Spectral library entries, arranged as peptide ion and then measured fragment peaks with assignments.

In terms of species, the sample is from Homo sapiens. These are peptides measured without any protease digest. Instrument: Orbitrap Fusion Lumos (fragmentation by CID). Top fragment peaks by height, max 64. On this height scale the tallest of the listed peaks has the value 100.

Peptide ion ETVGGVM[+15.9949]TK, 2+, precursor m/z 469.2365
773.359 [4], 765.380 [4],
743.346 [4], 707.375 [13] "y7+",
608.307 [63] "y6+", 593.849 [4],
587.946 [6], 587.612 [5],
582.296 [18], 581.962 [38],
581.626 [28], 566.775 [7],
560.319 [5], 551.287 [27] "y5+",
533.590 [26], 533.256 [30],
525.267 [37] "b6-H2O+", 500.764 [4],
497.271 [14], 494.265 [6] "y4+",
487.848 [4], 487.287 [4] "y5-CH4SO+",
486.821 [4], 477.781 [6],
460.822 [4], 451.906 [6],
451.859 [4], 451.785 [11],
451.263 [6], 451.226 [100],
451.067 [20], 450.830 [16],
450.725 [36], 448.245 [15],
447.906 [24], 447.591 [22],
447.494 [5], 442.590 [5],
442.217 [5], 440.784 [4],
438.733 [18], 431.061 [4],
426.870 [5], 426.535 [21],
426.199 [28] "b5-H2O+", 407.826 [3],
402.247 [12], 395.195 [58] "y3+",
394.235 [3], 374.189 [4],
369.178 [17] "b4-H2O+", 354.191 [37] "y7++",
344.696 [3], 312.154 [6] "b3-H2O+",
294.145 [15], 279.134 [7],
266.150 [6], 260.197 [3],
248.160 [4] "y2+", 178.266 [33],
178.256 [52], 175.119 [4],
151.087 [27], 151.079 [9]
P(correct): 99%

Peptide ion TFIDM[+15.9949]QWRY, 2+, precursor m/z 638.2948
1094.490 [5], 1027.466 [100] "y7+",
1010.445 [5] "y7-NH3+", 992.480 [4],
981.426 [5], 938.406 [34] "b7+",
920.393 [11] "b7-H2O+", 914.382 [93] "y6+",
846.390 [12], 799.350 [18] "y5+",
752.330 [10] "b6+", 734.315 [4] "b6-H2O+",
695.292 [12], 686.205 [5],
667.436 [4], 665.572 [4],
658.556 [4], 657.757 [4],
652.323 [20] "y4+", 644.353 [5],
621.000 [4], 620.779 [5],
620.418 [17], 620.306 [15],
620.252 [5], 620.103 [5],
619.945 [5], 619.829 [5],
619.766 [6], 619.629 [4],
617.834 [4], 616.427 [4],
615.280 [11], 614.300 [4],
612.313 [12], 611.506 [4],
607.776 [5], 606.795 [13],
606.299 [12] "p-CH4SO++", 606.251 [4],
596.340 [4], 594.255 [4],
591.358 [65], 588.271 [5] "y8++ isotope",
587.775 [5] "y8++", 547.757 [89] "b8++",
547.242 [27], 539.247 [4] "b8-NH3++",
538.753 [16] "b8-H2O++", 537.800 [25],
533.759 [10], 524.261 [26] "y3+",
516.384 [13], 514.236 [51] "y7++",
503.303 [6], 491.215 [4],
477.231 [5] "b4+", 471.357 [4],
471.254 [4], 362.206 [10] "b3+",
338.182 [55] "y2+", 249.123 [36] "b2+",
221.128 [43] "a2+", 178.261 [87]
P(correct): 99%